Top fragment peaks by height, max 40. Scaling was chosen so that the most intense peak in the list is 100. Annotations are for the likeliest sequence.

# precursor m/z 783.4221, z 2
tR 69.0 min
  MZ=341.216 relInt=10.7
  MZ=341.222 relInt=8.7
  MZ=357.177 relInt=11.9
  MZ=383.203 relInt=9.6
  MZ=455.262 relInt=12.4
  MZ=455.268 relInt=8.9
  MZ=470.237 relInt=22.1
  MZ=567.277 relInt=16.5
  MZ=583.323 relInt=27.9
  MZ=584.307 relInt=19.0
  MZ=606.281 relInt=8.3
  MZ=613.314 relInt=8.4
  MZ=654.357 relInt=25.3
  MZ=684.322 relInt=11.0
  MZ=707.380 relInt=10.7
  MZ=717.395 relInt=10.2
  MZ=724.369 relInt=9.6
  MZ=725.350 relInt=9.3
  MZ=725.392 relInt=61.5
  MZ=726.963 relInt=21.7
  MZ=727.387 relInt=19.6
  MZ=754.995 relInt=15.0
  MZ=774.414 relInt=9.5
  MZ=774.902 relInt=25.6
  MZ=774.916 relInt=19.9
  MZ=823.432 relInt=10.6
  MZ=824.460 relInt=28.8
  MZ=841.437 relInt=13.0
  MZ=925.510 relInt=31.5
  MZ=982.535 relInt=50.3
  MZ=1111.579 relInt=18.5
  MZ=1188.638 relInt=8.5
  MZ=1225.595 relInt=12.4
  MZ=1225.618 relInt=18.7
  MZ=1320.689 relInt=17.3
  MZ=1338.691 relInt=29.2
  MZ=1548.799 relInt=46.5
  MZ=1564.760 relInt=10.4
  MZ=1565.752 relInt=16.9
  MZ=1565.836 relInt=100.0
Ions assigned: 383.203 y3 | 470.237 y4 | 583.323 y5 | 654.357 y6 | 725.392 y7 | 824.460 y8 | 925.510 y9 | 982.535 y10 | 1111.579 y11 | 1225.618 y12 | 613.314 y12 2+ | 1338.691 y13 | 341.216 b3 | 455.262 b4 | 584.307 b5 | 841.437 b8 | 1320.689 b13 | 717.395 b14 2+ | 707.380 y7-H2O | 567.277 b5-NH3 | 724.369 b7-H2O | 725.350 b7-NH3 | 823.432 b8-H2O | 774.414 precursor-H2O 2+ | 774.902 precursor-NH3 2+ | 1565.836 precursor | 357.177 INE internal
Top candidate: ININEGTVAAISHIN
Conf.: secure
PTMs: none
Molecular formula: C67H112N20O23
Monoisotopic mass: 1564.8209 Da
Error: +5.6 ppm
Explained intensity: 75%
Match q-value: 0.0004
Observed mass: 1564.830 Da
Residues whose order the peaks leave open: I1-N2

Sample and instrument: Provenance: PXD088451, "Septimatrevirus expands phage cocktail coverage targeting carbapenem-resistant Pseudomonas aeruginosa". The digest was prepared with trypsin. The peptides were measured on timsTOF HT.